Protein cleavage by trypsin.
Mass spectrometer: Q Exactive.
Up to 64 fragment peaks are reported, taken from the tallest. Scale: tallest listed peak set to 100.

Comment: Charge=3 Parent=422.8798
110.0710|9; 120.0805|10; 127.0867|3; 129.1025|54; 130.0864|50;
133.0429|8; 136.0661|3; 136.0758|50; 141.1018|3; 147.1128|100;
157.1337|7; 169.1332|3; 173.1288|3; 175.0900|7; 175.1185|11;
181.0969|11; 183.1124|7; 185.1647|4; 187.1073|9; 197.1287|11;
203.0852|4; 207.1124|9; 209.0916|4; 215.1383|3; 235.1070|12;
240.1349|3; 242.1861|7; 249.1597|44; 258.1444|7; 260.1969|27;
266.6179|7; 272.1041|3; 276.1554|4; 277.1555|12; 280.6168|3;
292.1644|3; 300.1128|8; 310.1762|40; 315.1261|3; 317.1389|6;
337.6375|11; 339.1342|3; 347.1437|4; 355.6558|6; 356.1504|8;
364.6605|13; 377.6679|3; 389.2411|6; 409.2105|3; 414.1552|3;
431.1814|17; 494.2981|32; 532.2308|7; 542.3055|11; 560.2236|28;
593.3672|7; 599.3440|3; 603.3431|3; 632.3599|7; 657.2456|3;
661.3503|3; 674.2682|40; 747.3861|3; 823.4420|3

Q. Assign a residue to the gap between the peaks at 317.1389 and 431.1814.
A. Observed 114.0425, residue mass 114.0429, matched to asparagine (N).

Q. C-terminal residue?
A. K, lysine.

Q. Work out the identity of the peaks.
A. y1 at 147.11, y2 at 260.20, y4 at 494.30, y5 at 593.37, b2 at 317.14, b3 at 431.18, b4 at 560.22, b4^2 at 280.62, b5 at 674.27, b5^2 at 337.64, y1-18 at 129.10, y1-17 at 130.09, y2-18 at 242.19, b2-17 at 300.11, b3-17 at 414.16, b4-17^2 at 272.10, b5-17 at 657.25, a1 at 133.04, a4 at 532.23, internal AY-28 at 207.11, internal AY at 235.11, internal YL-28 at 249.16, internal YL at 277.16, Y immonium at 136.08

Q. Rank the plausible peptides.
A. C[Carbamidomethyl]RNENVAYLK (confidence 99%)